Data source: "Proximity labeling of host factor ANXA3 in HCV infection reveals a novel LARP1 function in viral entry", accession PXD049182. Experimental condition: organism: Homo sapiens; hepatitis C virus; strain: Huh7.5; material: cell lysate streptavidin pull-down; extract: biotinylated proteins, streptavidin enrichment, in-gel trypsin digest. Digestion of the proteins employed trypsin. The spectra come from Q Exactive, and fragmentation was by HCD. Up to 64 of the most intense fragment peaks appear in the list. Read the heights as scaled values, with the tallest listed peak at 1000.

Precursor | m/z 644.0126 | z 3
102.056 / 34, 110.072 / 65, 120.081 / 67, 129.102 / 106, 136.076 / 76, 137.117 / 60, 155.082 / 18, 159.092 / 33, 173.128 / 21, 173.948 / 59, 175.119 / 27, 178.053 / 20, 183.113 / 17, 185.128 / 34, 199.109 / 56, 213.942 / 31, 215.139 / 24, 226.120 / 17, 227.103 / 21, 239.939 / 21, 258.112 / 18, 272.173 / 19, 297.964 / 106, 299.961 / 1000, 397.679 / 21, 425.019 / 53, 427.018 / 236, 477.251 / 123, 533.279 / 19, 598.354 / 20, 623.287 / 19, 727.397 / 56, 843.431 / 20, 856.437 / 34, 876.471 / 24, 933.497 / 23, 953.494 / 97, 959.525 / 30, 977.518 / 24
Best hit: ELQR(+10.01)EPLTPEEVQSVR(+10.01) (probable, 90%)
Mods: a heavy SILAC label on R4 and a heavy SILAC label on R16
Chemical formula: C69[13C]12H136N16[15N]8O29
Calculated monoisotopic mass: 1929.0070 Da
Precursor mass error: +4.6 ppm
Explained intensity: 18%
Cleavages seen: 6 of 15
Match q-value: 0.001
Precursor neutral mass: 1929.016 Da
Fragment matches:
a1+ 102.056
y1+ 185.128
a2+ 215.139
y8++ 477.251
y5+ 598.354
y6+ 727.397
y7+ 856.437
b7+ 876.471
y8+ 953.494
b8-H2O+ 959.525
b8+ 977.518